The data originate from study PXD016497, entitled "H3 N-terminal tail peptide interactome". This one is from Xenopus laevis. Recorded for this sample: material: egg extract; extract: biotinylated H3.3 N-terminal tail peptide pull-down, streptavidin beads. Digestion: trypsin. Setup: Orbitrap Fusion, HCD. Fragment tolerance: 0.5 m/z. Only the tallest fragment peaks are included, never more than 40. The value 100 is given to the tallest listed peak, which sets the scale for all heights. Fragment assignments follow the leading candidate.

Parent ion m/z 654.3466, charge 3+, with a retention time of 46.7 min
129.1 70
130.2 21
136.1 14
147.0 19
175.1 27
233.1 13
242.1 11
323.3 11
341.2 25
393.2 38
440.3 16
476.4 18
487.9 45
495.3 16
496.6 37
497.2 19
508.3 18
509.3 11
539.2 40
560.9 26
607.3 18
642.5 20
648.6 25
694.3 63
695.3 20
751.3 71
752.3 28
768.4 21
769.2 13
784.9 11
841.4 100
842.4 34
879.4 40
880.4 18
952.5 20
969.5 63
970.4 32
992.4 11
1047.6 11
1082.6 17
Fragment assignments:
- 175.1: y1
- 393.2: y3
- 508.3: y4
- 607.3: y5
- 694.3: y6
- 841.4: y7
- 969.5: y8
- 1082.6: y9
- 341.2: b3
- 539.2: b5
- 751.3: b7
- 879.4: b8
- 440.3: b8++
- 992.4: b9
- 496.6: b9++
- 560.9: b10++
- 784.9: b14++
- 952.5: y8-NH3
- 476.4: y8-H2O++
- 487.9: b9-H2O++
- 648.6: parent-H2O+++
- 695.3: y6 M+1
- 752.3: b7 M+1
- 842.4: y7 M+1
- 880.4: b8 M+1
- 970.4: y8 M+1
ID: SPRPTPDKLQFSVDAFR
Confidence: 0.99
Modifications: none | Monoisotopic mass: 1960.0167 Da | Explained intensity: 76% | Bonds covered: 11 of 16 | Organism: Xenopus laevis | Precursor neutral mass: 1960.018 Da | Order not fixed by the main ion series: S1-R3, P4-T5, P6-D7, A15-F16